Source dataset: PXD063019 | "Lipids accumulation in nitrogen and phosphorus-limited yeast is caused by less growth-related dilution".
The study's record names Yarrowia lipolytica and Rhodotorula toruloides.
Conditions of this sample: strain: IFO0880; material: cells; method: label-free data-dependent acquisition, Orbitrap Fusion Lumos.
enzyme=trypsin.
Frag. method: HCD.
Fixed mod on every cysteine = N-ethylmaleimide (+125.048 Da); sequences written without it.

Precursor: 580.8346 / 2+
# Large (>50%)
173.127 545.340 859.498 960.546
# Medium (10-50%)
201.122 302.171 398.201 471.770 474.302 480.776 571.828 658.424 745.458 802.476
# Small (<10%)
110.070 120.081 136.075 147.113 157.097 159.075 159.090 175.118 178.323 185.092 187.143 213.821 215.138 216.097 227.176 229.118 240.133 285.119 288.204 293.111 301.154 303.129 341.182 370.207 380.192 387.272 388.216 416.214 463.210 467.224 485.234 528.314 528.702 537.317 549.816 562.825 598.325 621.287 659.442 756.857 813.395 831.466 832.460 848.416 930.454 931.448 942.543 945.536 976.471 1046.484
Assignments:
159.075,int(TG)
173.127,a2
175.118,y1
187.143,int(LT-CO)
201.122,b2
215.138,int(LT)
216.097,int(TGG)
288.204,y2
302.171,b3
303.129,int(TGGS)
341.182,b4-H2O
387.272,y3
388.216,a5
398.201,b5-H2O
416.214,b5
471.770,y10-H2O^2
474.302,y4
480.776,y10^2
485.234,b6-H2O
528.314,y5-NH3
537.317,y11^2
545.340,y5
571.828,prec-H2O^2
598.325,b7-H2O
658.424,y6
745.458,y7
802.476,y8
859.498,y9
942.543,y10-H2O
960.546,y10
What it could be:
- SLTGGSIASVLR [99%]
PTMs: none | Formula: C49H89N15O17 | Theoretical neutral mass: 1159.6561 Da | Share of listed intensity explained: 83% | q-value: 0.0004 | Precursor neutral mass: 1159.655 Da